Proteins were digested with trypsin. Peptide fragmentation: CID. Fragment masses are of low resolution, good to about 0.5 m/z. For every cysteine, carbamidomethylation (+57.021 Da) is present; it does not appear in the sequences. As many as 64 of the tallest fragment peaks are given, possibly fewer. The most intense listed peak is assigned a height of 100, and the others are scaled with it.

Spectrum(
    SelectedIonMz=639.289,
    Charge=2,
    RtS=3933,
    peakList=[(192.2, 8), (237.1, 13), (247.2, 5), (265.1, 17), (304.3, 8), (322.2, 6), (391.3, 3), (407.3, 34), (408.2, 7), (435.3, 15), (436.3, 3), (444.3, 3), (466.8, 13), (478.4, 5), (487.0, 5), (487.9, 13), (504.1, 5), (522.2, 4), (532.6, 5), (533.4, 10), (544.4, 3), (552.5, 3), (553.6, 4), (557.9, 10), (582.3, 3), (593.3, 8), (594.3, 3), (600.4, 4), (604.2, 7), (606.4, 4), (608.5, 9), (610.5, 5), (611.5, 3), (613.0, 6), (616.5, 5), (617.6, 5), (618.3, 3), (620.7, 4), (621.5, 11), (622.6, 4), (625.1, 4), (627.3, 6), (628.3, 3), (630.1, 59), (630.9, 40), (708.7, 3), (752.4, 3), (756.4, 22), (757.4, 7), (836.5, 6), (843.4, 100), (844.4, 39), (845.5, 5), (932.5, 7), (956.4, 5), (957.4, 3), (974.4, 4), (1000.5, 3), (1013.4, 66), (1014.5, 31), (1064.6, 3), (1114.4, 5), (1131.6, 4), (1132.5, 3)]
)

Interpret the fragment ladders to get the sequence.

Precursor record: m/z 639.289 | charge 2+ | neutral mass 1276.563 Da.

The y-ion series, read from the C-terminus, with a start of 19.018 (water plus a proton):
y ion 478.4: +459.4 = a gap that this step does not resolve
y ion 593.3: +114.9 = D
y ion 756.4: +163.1 = Y
y ion 843.4: +87.0 = S
y ion 956.4: +113.0 = L/I
y ion 1013.4: +57.0 = G
Interval from the last y ion to the full peptide (MH+): 264.2 = tentatively T + Y, order unknown

Series: b; read from: N-terminus; start: a proton (1.007):
b2 265.1: +264.1 = tentatively T + Y, order unknown
b3 322.2: +57.1 = G
b4 435.3: +113.1 = L/I
b5 522.2: +86.9 = S
b ion 1000.5: +478.3 = a gap that this step does not resolve
b ion 1131.6: +131.1 = M
(MH+ - H2O) less the final b ion: 128.0 = K/Q

Between the cleavages of b 1000.5 and y 478.4, by the precursor mass: 200.3 = tentatively A + E, or L/I + S, or T + V, order unknown

Sequence with mass gaps: [264.1]GLSYD[200.3]M(K/Q). L stands for leucine or isoleucine, which have the same mass.

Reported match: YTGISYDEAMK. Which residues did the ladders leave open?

264.1: YT, 264.111 by calculation
200.3: EA, 200.080 by calculation
Its calculated mass is 1276.565 Da, and the precursor gives 1276.563.

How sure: 99%
Ions assigned:
| m/z | ion |
|---|---|
| 237.1 | a2 |
| 247.2 | b2-H2O |
| 265.1 | b2 |
| 304.3 | b3-H2O |
| 322.2 | b3 |
| 407.3 | a4 |
| 435.3 | b4 |
| 436.3 | b4 isotope |
| 478.4 | y4 |
| 522.2 | b5 |
| 557.9 | y10^2 |
| 593.3 | y5 |
| 594.3 | y5 isotope |
| 630.1 | precursor-H2O^2 |
| 756.4 | y6 |
| 757.4 | y6 isotope |
| 843.4 | y7 |
| 844.4 | y7 isotope |
| 956.4 | y8 |
| 957.4 | y8 isotope |
| 1000.5 | b9 |
| 1013.4 | y9 |
| 1014.5 | y9 isotope |
| 1131.6 | b10 |
| 1132.5 | b10 isotope |